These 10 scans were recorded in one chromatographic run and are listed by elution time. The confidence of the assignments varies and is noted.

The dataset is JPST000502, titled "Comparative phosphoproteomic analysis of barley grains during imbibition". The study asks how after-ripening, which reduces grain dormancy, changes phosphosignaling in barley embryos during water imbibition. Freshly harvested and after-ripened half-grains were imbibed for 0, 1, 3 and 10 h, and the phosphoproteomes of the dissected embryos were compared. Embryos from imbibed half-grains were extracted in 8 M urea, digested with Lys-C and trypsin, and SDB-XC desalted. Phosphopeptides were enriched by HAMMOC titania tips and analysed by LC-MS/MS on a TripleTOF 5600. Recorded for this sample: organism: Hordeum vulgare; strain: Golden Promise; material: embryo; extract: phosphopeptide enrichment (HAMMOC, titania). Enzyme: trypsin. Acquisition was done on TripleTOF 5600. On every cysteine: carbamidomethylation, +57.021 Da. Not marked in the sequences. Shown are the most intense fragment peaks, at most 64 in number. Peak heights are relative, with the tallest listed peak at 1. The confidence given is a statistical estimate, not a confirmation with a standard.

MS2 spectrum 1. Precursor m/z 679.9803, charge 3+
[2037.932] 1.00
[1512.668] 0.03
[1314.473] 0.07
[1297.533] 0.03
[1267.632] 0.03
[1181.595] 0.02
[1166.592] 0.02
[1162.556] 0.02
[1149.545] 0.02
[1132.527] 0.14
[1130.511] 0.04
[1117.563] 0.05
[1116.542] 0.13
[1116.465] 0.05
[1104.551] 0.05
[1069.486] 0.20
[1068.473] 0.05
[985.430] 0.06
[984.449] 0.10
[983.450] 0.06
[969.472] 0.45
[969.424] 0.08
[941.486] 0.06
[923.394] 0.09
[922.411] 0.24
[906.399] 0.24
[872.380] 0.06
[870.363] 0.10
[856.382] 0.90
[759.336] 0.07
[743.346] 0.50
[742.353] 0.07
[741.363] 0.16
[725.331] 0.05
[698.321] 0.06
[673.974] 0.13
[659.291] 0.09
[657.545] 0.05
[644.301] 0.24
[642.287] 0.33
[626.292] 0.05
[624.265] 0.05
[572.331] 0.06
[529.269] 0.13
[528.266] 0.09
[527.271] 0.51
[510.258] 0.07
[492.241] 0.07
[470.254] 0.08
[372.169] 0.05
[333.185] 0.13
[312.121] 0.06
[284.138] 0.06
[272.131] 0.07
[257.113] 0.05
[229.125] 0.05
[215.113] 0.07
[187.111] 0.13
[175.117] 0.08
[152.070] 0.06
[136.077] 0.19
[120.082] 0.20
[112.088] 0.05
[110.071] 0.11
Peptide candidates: unidentified

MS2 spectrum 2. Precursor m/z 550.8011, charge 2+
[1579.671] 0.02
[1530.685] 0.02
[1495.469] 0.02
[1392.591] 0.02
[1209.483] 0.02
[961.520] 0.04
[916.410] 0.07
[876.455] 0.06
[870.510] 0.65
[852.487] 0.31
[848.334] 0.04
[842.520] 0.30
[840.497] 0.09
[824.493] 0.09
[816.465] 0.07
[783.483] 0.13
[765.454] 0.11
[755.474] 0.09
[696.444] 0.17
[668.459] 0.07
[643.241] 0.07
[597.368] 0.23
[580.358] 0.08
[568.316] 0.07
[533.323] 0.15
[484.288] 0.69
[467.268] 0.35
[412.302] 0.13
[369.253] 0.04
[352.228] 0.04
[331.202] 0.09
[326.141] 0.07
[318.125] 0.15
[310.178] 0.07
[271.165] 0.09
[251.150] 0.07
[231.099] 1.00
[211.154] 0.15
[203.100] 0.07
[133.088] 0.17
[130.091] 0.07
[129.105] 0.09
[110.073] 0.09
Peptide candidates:
#1 RVIDLVSSPD, probability 0.99
Calculated monoisotopic mass: 1099.5873 Da | Share of listed intensity explained: 66%
Fragment assignments:
[1579.671] 0.02 none
[1530.685] 0.02 none
[1495.469] 0.02 none
[1392.591] 0.02 none
[1209.483] 0.02 none
[961.520] 0.04 none
[916.410] 0.07 none
[876.455] 0.06 none
[870.510] 0.65 b8
[852.487] 0.31 b8-H2O
[848.334] 0.04 none
[842.520] 0.30 a8
[840.497] 0.09 none
[824.493] 0.09 none
[816.465] 0.07 none
[783.483] 0.13 b7
[765.454] 0.11 b7-H2O
[755.474] 0.09 none
[696.444] 0.17 b6
[668.459] 0.07 none
[643.241] 0.07 none
[597.368] 0.23 b5
[580.358] 0.08 b5-NH3
[568.316] 0.07 none
[533.323] 0.15 none
[484.288] 0.69 b4
[467.268] 0.35 b4-NH3
[412.302] 0.13 none
[369.253] 0.04 none
[352.228] 0.04 b3-NH3
[331.202] 0.09 none
[326.141] 0.07 none
[318.125] 0.15 y3
[310.178] 0.07 none
[271.165] 0.09 none
[251.150] 0.07 none
[231.099] 1.00 y2
[211.154] 0.15 none
[203.100] 0.07 none
[133.088] 0.17 none
[130.091] 0.07 none
[129.105] 0.09 none
[110.073] 0.09 none

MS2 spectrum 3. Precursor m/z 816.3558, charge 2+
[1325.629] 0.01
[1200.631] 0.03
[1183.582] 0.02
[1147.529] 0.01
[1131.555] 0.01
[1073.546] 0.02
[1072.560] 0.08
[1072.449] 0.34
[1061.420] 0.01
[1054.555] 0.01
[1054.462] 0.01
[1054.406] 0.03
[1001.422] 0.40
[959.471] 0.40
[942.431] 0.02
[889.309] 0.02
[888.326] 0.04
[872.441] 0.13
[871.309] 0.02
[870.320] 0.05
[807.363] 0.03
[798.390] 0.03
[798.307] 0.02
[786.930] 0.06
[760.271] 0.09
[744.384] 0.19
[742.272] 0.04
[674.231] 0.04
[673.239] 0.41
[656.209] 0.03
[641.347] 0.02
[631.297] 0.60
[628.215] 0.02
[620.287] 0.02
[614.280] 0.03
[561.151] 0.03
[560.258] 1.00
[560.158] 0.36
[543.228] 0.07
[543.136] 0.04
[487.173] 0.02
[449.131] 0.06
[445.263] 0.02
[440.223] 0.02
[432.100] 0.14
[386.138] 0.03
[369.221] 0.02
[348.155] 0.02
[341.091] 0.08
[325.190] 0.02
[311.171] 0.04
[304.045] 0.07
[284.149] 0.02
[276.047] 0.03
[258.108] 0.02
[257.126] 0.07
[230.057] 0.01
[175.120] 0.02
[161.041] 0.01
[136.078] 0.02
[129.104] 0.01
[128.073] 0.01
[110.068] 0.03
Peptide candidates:
#1 CCQ[-17.0265]QLSQIAPQCR, probability 0.60
#2 CCQQ[-17.0265]LSQIAPQCR, probability 0.15
Fragment assignments for the first candidate:
[1325.629] 0.01 none
[1200.631] 0.03 y10
[1183.582] 0.02 y10-NH3
[1147.529] 0.01 none
[1131.555] 0.01 none
[1073.546] 0.02 none
[1072.560] 0.08 y9
[1072.449] 0.34 b9
[1061.420] 0.01 none
[1054.555] 0.01 y9-H2O
[1054.462] 0.01 b9-H2O
[1054.406] 0.03 none
[1001.422] 0.40 b8
[959.471] 0.40 y8
[942.431] 0.02 y8-NH3
[889.309] 0.02 none
[888.326] 0.04 b7
[872.441] 0.13 y7
[871.309] 0.02 b7-NH3
[870.320] 0.05 b7-H2O
[807.363] 0.03 prec-H2O++
[798.390] 0.03 none
[798.307] 0.02 none
[786.930] 0.06 none
[760.271] 0.09 b6
[744.384] 0.19 y6
[742.272] 0.04 b6-H2O
[674.231] 0.04 none
[673.239] 0.41 b5
[656.209] 0.03 b5-NH3
[641.347] 0.02 none
[631.297] 0.60 y5
[628.215] 0.02 none
[620.287] 0.02 none
[614.280] 0.03 y5-NH3
[561.151] 0.03 none
[560.258] 1.00 y4
[560.158] 0.36 b4
[543.228] 0.07 y4-NH3
[543.136] 0.04 b4-NH3
[487.173] 0.02 none
[449.131] 0.06 none
[445.263] 0.02 none
[440.223] 0.02 none
[432.100] 0.14 b3
[386.138] 0.03 none
[369.221] 0.02 none
[348.155] 0.02 none
[341.091] 0.08 none
[325.190] 0.02 none
[311.171] 0.04 none
[304.045] 0.07 none
[284.149] 0.02 none
[276.047] 0.03 none
[258.108] 0.02 none
[257.126] 0.07 none
[230.057] 0.01 none
[175.120] 0.02 y1
[161.041] 0.01 none
[136.078] 0.02 none
[129.104] 0.01 none
[128.073] 0.01 none
[110.068] 0.03 none

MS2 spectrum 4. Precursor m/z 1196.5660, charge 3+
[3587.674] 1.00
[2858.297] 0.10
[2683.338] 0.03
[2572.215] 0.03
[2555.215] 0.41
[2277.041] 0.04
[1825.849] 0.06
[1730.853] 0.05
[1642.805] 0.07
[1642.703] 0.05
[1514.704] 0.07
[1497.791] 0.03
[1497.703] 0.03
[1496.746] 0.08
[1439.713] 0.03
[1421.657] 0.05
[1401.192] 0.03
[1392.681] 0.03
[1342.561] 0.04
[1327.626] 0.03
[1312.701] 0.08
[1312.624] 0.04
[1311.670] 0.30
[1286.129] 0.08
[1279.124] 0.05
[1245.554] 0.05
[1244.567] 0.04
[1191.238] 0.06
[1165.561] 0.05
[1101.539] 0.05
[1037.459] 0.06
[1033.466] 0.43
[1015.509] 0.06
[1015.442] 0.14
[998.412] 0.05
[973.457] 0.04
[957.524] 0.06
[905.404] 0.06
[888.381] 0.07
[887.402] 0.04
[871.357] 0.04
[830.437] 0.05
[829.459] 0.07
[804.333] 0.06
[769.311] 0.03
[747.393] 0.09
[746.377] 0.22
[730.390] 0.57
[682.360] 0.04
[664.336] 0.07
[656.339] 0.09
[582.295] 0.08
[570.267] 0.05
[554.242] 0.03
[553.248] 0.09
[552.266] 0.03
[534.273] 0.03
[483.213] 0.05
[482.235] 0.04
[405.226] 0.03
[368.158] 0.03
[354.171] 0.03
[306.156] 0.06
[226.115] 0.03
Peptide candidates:
#1 QQQGQSFTQPQQQQSQSFGQPQQ[+0.9840]QVPVEVMR, probability 0.50
#2 QQQGQSFTQPQQQQSQSFGQPQ[+0.9840]QQVPVEVMR, probability 0.45
Fragment assignments for the first candidate:
[3587.674] 1.00 prec
[2858.297] 0.10 b25
[2683.338] 0.03 y23
[2572.215] 0.03 none
[2555.215] 0.41 y22
[2277.041] 0.04 b20
[1825.849] 0.06 none
[1730.853] 0.05 y15
[1642.805] 0.07 none
[1642.703] 0.05 none
[1514.704] 0.07 b13
[1497.791] 0.03 none
[1497.703] 0.03 none
[1496.746] 0.08 y13
[1439.713] 0.03 y12
[1421.657] 0.05 none
[1401.192] 0.03 none
[1392.681] 0.03 y24++
[1342.561] 0.04 none
[1327.626] 0.03 none
[1312.701] 0.08 none
[1312.624] 0.04 none
[1311.670] 0.30 y11
[1286.129] 0.08 none
[1279.124] 0.05 none
[1245.554] 0.05 none
[1244.567] 0.04 none
[1191.238] 0.06 none
[1165.561] 0.05 y20++
[1101.539] 0.05 y19++
[1037.459] 0.06 none
[1033.466] 0.43 b9
[1015.509] 0.06 none
[1015.442] 0.14 b9-H2O
[998.412] 0.05 none
[973.457] 0.04 y17++
[957.524] 0.06 y8
[905.404] 0.06 b8
[888.381] 0.07 b8-NH3
[887.402] 0.04 b8-H2O
[871.357] 0.04 none
[830.437] 0.05 none
[829.459] 0.07 y7
[804.333] 0.06 none
[769.311] 0.03 none
[747.393] 0.09 none
[746.377] 0.22 none
[730.390] 0.57 y6
[682.360] 0.04 none
[664.336] 0.07 none
[656.339] 0.09 y11++
[582.295] 0.08 none
[570.267] 0.05 b5
[554.242] 0.03 none
[553.248] 0.09 none
[552.266] 0.03 none
[534.273] 0.03 y4
[483.213] 0.05 none
[482.235] 0.04 internal QPQQ
[405.226] 0.03 y3
[368.158] 0.03 b3-NH3
[354.171] 0.03 none
[306.156] 0.06 y2
[226.115] 0.03 none

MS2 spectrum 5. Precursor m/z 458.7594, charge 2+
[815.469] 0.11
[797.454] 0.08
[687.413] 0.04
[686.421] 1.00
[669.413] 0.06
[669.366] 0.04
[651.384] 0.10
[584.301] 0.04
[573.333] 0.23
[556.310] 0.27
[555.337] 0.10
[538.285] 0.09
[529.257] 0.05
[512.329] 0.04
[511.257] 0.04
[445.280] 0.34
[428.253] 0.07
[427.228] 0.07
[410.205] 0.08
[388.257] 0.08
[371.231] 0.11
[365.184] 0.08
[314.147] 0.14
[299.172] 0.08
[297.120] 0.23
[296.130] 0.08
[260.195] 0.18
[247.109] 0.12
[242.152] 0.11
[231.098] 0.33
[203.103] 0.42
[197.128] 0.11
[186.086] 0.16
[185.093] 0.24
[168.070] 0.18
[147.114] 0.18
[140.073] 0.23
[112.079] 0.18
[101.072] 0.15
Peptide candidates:
#1 TELQGQLK, probability 0.99
Calculated monoisotopic mass: 915.5025 Da | Share of listed intensity explained: 66%
Fragment assignments:
[815.469] 0.11 y7
[797.454] 0.08 y7-H2O
[687.413] 0.04 none
[686.421] 1.00 y6
[669.413] 0.06 none
[669.366] 0.04 none
[651.384] 0.10 none
[584.301] 0.04 none
[573.333] 0.23 y5
[556.310] 0.27 y5-NH3
[555.337] 0.10 none
[538.285] 0.09 none
[529.257] 0.05 b5
[512.329] 0.04 none
[511.257] 0.04 b5-H2O
[445.280] 0.34 y4
[428.253] 0.07 y4-NH3
[427.228] 0.07 none
[410.205] 0.08 none
[388.257] 0.08 y3
[371.231] 0.11 y3-NH3
[365.184] 0.08 none
[314.147] 0.14 internal QGQ
[299.172] 0.08 internal LQG
[297.120] 0.23 none
[296.130] 0.08 none
[260.195] 0.18 y2
[247.109] 0.12 none
[242.152] 0.11 internal LQ
[231.098] 0.33 b2
[203.103] 0.42 a2
[197.128] 0.11 none
[186.086] 0.16 internal QG
[185.093] 0.24 none
[168.070] 0.18 none
[147.114] 0.18 y1
[140.073] 0.23 none
[112.079] 0.18 none
[101.072] 0.15 immonium Q

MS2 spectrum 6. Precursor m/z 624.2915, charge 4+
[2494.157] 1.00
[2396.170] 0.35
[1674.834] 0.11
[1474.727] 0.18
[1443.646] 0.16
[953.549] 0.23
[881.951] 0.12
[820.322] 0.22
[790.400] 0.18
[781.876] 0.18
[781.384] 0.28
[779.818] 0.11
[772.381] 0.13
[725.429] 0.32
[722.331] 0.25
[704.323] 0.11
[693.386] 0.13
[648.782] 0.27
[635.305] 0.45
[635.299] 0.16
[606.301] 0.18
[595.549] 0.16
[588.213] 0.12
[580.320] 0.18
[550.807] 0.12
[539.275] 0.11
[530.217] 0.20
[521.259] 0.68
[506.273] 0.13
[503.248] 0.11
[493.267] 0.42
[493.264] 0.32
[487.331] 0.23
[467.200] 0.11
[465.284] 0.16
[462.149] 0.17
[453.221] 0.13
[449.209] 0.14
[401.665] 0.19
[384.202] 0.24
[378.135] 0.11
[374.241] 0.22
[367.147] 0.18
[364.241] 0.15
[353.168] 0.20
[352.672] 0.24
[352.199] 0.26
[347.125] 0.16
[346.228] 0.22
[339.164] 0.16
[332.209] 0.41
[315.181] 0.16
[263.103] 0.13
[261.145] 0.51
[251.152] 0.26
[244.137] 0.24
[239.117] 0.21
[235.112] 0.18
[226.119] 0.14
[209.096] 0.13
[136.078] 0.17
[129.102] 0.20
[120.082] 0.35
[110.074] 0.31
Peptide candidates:
#1 RSAS[+79.9663]HNSLSGSDDFDLTHLLNK, probability 0.90
#2 RS[+79.9663]ASHNSLSGSDDFDLTHLLNK, probability 0.05
Calculated monoisotopic mass: 2493.1285 Da | Share of listed intensity explained: 51%
Fragment assignments for the first candidate:
[2494.157] 1.00 prec
[2396.170] 0.35 none
[1674.834] 0.11 y15
[1474.727] 0.18 y13
[1443.646] 0.16 b14-H3PO4
[953.549] 0.23 y8
[881.951] 0.12 none
[820.322] 0.22 b7
[790.400] 0.18 none
[781.876] 0.18 none
[781.384] 0.28 y14++
[779.818] 0.11 b15-H3PO4++
[772.381] 0.13 y14-H2O++
[725.429] 0.32 y6
[722.331] 0.25 b7-H3PO4
[704.323] 0.11 none
[693.386] 0.13 none
[648.782] 0.27 b13-H3PO4++
[635.305] 0.45 none
[635.299] 0.16 b6-H3PO4
[606.301] 0.18 none
[595.549] 0.16 none
[588.213] 0.12 none
[580.320] 0.18 none
[550.807] 0.12 y9++
[539.275] 0.11 none
[530.217] 0.20 b10-H2O++
[521.259] 0.68 y14+++
[506.273] 0.13 none
[503.248] 0.11 none
[493.267] 0.42 none
[493.264] 0.32 none
[487.331] 0.23 y4
[467.200] 0.11 b8++
[465.284] 0.16 internal LTHL
[462.149] 0.17 none
[453.221] 0.13 none
[449.209] 0.14 none
[401.665] 0.19 none
[384.202] 0.24 b4-H3PO4
[378.135] 0.11 internal DDF
[374.241] 0.22 y3
[367.147] 0.18 b6++
[364.241] 0.15 none
[353.168] 0.20 none
[352.672] 0.24 none
[352.199] 0.26 internal LTH
[347.125] 0.16 internal SGSD
[346.228] 0.22 none
[339.164] 0.16 none
[332.209] 0.41 none
[315.181] 0.16 b3
[263.103] 0.13 none
[261.145] 0.51 none
[251.152] 0.26 none
[244.137] 0.24 b2
[239.117] 0.21 none
[235.112] 0.18 none
[226.119] 0.14 none
[209.096] 0.13 none
[136.078] 0.17 none
[129.102] 0.20 y1-H2O
[120.082] 0.35 immonium F
[110.074] 0.31 immonium H

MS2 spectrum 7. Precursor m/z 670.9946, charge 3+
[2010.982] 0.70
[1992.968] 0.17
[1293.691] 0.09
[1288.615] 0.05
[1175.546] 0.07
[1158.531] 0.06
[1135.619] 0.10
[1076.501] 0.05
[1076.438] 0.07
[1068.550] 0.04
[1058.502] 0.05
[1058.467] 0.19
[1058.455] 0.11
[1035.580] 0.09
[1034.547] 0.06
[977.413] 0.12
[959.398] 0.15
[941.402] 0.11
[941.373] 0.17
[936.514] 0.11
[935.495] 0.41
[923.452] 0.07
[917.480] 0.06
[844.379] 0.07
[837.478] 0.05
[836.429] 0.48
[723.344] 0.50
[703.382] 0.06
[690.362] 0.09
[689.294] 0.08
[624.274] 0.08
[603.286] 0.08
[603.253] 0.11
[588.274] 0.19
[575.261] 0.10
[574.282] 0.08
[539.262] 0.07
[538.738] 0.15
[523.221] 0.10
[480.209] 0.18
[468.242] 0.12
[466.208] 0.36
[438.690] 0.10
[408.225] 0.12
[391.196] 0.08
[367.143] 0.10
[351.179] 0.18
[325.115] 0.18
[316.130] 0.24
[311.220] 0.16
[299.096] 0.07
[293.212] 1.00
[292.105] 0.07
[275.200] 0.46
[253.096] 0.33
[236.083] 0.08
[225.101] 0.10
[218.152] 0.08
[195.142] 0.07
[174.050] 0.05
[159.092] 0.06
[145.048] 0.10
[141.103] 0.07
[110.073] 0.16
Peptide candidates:
#1 DHGGVHDGTTVVLWEW[+3.9949]AK, probability 0.90
Calculated monoisotopic mass: 2009.9595 Da | Share of listed intensity explained: 57%
Fragment assignments:
[2010.982] 0.70 prec
[1992.968] 0.17 none
[1293.691] 0.09 y11
[1288.615] 0.05 b13
[1175.546] 0.07 b12
[1158.531] 0.06 none
[1135.619] 0.10 y9
[1076.501] 0.05 none
[1076.438] 0.07 none
[1068.550] 0.04 none
[1058.502] 0.05 none
[1058.467] 0.19 b11-H2O
[1058.455] 0.11 none
[1035.580] 0.09 none
[1034.547] 0.06 y8
[977.413] 0.12 b10
[959.398] 0.15 b10-H2O
[941.402] 0.11 none
[941.373] 0.17 none
[936.514] 0.11 none
[935.495] 0.41 y7
[923.452] 0.07 none
[917.480] 0.06 y7-H2O
[844.379] 0.07 none
[837.478] 0.05 none
[836.429] 0.48 y6
[723.344] 0.50 y5
[703.382] 0.06 none
[690.362] 0.09 none
[689.294] 0.08 none
[624.274] 0.08 none
[603.286] 0.08 none
[603.253] 0.11 b6
[588.274] 0.19 b12++
[575.261] 0.10 none
[574.282] 0.08 none
[539.262] 0.07 none
[538.738] 0.15 b11++
[523.221] 0.10 none
[480.209] 0.18 b10-H2O++
[468.242] 0.12 none
[466.208] 0.36 b5
[438.690] 0.10 b9++
[408.225] 0.12 y3
[391.196] 0.08 y3-NH3
[367.143] 0.10 b4
[351.179] 0.18 internal HGGV
[325.115] 0.18 none
[316.130] 0.24 internal WE
[311.220] 0.16 none
[299.096] 0.07 none
[293.212] 1.00 none
[292.105] 0.07 b3-H2O
[275.200] 0.46 none
[253.096] 0.33 b2
[236.083] 0.08 none
[225.101] 0.10 a2
[218.152] 0.08 y2
[195.142] 0.07 none
[174.050] 0.05 none
[159.092] 0.06 immonium W
[145.048] 0.10 none
[141.103] 0.07 none
[110.073] 0.16 immonium H

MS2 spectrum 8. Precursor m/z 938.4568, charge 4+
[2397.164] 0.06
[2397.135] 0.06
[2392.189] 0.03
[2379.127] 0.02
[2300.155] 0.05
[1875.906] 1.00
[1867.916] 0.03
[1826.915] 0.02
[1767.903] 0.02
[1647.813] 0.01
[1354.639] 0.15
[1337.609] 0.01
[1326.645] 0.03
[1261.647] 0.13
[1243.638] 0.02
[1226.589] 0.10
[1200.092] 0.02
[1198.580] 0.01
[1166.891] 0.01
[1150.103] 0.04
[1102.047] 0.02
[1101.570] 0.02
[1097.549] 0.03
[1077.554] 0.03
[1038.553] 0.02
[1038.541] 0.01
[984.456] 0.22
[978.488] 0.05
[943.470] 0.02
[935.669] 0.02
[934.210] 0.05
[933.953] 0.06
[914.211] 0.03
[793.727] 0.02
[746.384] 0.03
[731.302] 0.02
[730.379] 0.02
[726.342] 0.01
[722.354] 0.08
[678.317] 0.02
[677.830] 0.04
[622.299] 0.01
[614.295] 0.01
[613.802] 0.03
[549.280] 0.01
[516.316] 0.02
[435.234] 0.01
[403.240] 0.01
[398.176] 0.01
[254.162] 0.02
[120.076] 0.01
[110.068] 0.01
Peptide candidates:
#1 PRPAAGGDFDIEQPPVHTPSPRS[+79.9663]PSVGEFELVER, probability 0.50
#2 PRPAAGGDFDIEQPPVHTPS[+79.9663]PRSPSVGEFELVER, probability 0.30
Fragment assignments for the first candidate:
[2397.164] 0.06 y21
[2397.135] 0.06 none
[2392.189] 0.03 b23-H3PO4
[2379.127] 0.02 y21-H2O
[2300.155] 0.05 none
[1875.906] 1.00 prec++
[1867.916] 0.03 b18-H2O
[1826.915] 0.02 none
[1767.903] 0.02 y16-H3PO4
[1647.813] 0.01 b16
[1354.639] 0.15 b13
[1337.609] 0.01 b25++
[1326.645] 0.03 a13
[1261.647] 0.13 y11
[1243.638] 0.02 y11-H2O
[1226.589] 0.10 b12
[1200.092] 0.02 none
[1198.580] 0.01 none
[1166.891] 0.01 none
[1150.103] 0.04 y21-H3PO4++
[1102.047] 0.02 y19++
[1101.570] 0.02 y20-H3PO4++
[1097.549] 0.03 b11
[1077.554] 0.03 y9
[1038.553] 0.02 none
[1038.541] 0.01 none
[984.456] 0.22 b10
[978.488] 0.05 y8
[943.470] 0.02 b18++
[935.669] 0.02 none
[934.210] 0.05 prec-NH3++++
[933.953] 0.06 prec-H2O++++
[914.211] 0.03 none
[793.727] 0.02 none
[746.384] 0.03 none
[731.302] 0.02 none
[730.379] 0.02 none
[726.342] 0.01 b14++
[722.354] 0.08 b8
[678.317] 0.02 none
[677.830] 0.04 b13++
[622.299] 0.01 none
[614.295] 0.01 none
[613.802] 0.03 b12++
[549.280] 0.01 b11++
[516.316] 0.02 y4
[435.234] 0.01 internal PVHT
[403.240] 0.01 none
[398.176] 0.01 none
[254.162] 0.02 b2
[120.076] 0.01 none
[110.068] 0.01 none

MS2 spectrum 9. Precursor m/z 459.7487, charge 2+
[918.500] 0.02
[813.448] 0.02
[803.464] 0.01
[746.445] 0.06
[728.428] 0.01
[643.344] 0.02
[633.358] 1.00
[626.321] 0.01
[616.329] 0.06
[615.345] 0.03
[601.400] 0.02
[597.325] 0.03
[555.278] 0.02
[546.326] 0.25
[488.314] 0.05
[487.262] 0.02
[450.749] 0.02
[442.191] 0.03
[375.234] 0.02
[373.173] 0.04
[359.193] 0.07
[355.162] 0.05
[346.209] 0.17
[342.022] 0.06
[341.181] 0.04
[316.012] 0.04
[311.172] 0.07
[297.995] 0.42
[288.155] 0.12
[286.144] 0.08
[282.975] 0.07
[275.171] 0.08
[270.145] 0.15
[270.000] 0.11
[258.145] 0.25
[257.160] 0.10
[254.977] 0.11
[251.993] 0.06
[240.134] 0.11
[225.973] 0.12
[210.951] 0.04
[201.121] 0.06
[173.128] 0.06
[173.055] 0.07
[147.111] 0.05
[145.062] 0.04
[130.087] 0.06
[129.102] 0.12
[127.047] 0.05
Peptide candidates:
#1 DGLSSLAQK, probability 0.99
Calculated monoisotopic mass: 917.4818 Da | Share of listed intensity explained: 65%
Fragment assignments:
[918.500] 0.02 none
[813.448] 0.02 none
[803.464] 0.01 y8
[746.445] 0.06 y7
[728.428] 0.01 y7-H2O
[643.344] 0.02 none
[633.358] 1.00 y6
[626.321] 0.01 b7-H2O
[616.329] 0.06 y6-NH3
[615.345] 0.03 y6-H2O
[601.400] 0.02 none
[597.325] 0.03 none
[555.278] 0.02 b6-H2O
[546.326] 0.25 y5
[488.314] 0.05 none
[487.262] 0.02 none
[450.749] 0.02 prec-H2O++
[442.191] 0.03 b5-H2O
[375.234] 0.02 none
[373.173] 0.04 b4
[359.193] 0.07 internal SSLA
[355.162] 0.05 b4-H2O
[346.209] 0.17 y3
[342.022] 0.06 none
[341.181] 0.04 none
[316.012] 0.04 none
[311.172] 0.07 none
[297.995] 0.42 none
[288.155] 0.12 internal LSS
[286.144] 0.08 b3
[282.975] 0.07 none
[275.171] 0.08 y2
[270.145] 0.15 internal LSS-H2O
[270.000] 0.11 none
[258.145] 0.25 a3
[257.160] 0.10 y2-H2O
[254.977] 0.11 none
[251.993] 0.06 none
[240.134] 0.11 none
[225.973] 0.12 none
[210.951] 0.04 none
[201.121] 0.06 none
[173.128] 0.06 none
[173.055] 0.07 b2
[147.111] 0.05 y1
[145.062] 0.04 a2
[130.087] 0.06 y1-NH3
[129.102] 0.12 y1-H2O
[127.047] 0.05 none

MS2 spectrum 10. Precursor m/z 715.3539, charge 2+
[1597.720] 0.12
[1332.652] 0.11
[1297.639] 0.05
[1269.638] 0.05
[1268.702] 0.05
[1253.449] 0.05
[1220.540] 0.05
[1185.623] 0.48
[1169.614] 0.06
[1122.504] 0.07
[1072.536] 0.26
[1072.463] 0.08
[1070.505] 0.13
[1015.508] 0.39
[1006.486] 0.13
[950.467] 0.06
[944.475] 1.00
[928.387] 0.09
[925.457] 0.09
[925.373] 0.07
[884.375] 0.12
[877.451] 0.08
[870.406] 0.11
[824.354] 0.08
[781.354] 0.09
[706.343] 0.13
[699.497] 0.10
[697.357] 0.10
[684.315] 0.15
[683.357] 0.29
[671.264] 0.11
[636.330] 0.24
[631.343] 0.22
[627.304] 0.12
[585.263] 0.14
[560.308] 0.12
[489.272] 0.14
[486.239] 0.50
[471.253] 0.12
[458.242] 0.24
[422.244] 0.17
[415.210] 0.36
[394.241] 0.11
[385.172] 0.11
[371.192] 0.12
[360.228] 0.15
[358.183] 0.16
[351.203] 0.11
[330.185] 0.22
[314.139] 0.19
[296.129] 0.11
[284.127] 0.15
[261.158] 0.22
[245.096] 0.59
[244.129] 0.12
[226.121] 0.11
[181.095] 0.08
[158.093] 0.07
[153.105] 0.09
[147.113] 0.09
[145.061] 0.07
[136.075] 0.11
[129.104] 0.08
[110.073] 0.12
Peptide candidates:
#1 PM[+15.9949]LGAPTDAAEVNK, probability 0.98
Calculated monoisotopic mass: 1428.6919 Da | Share of listed intensity explained: 69%
Fragment assignments:
[1597.720] 0.12 none
[1332.652] 0.11 y13
[1297.639] 0.05 none
[1269.638] 0.05 none
[1268.702] 0.05 none
[1253.449] 0.05 none
[1220.540] 0.05 none
[1185.623] 0.48 y12
[1169.614] 0.06 none
[1122.504] 0.07 none
[1072.536] 0.26 y11
[1072.463] 0.08 none
[1070.505] 0.13 b11
[1015.508] 0.39 y10
[1006.486] 0.13 b11-CH4SO
[950.467] 0.06 none
[944.475] 1.00 y9
[928.387] 0.09 none
[925.457] 0.09 none
[925.373] 0.07 none
[884.375] 0.12 none
[877.451] 0.08 b10-CH4SO
[870.406] 0.11 b9
[824.354] 0.08 none
[781.354] 0.09 b8-H2O
[706.343] 0.13 prec-H2O++
[699.497] 0.10 none
[697.357] 0.10 none
[684.315] 0.15 none
[683.357] 0.29 prec-CH4SO++
[671.264] 0.11 none
[636.330] 0.24 none
[631.343] 0.22 y6
[627.304] 0.12 none
[585.263] 0.14 none
[560.308] 0.12 y5
[489.272] 0.14 y4
[486.239] 0.50 b5
[471.253] 0.12 y4-H2O
[458.242] 0.24 none
[422.244] 0.17 b5-CH4SO
[415.210] 0.36 y8-H2O++
[394.241] 0.11 none
[385.172] 0.11 internal APTD
[371.192] 0.12 internal AAEV
[360.228] 0.15 y3
[358.183] 0.16 b3
[351.203] 0.11 b4-CH4SO
[330.185] 0.22 a3
[314.139] 0.19 internal PTD
[296.129] 0.11 none
[284.127] 0.15 none
[261.158] 0.22 y2
[245.096] 0.59 b2
[244.129] 0.12 y2-NH3
[226.121] 0.11 internal GAP
[181.095] 0.08 none
[158.093] 0.07 none
[153.105] 0.09 none
[147.113] 0.09 y1
[145.061] 0.07 none
[136.075] 0.11 none
[129.104] 0.08 y1-H2O
[110.073] 0.12 none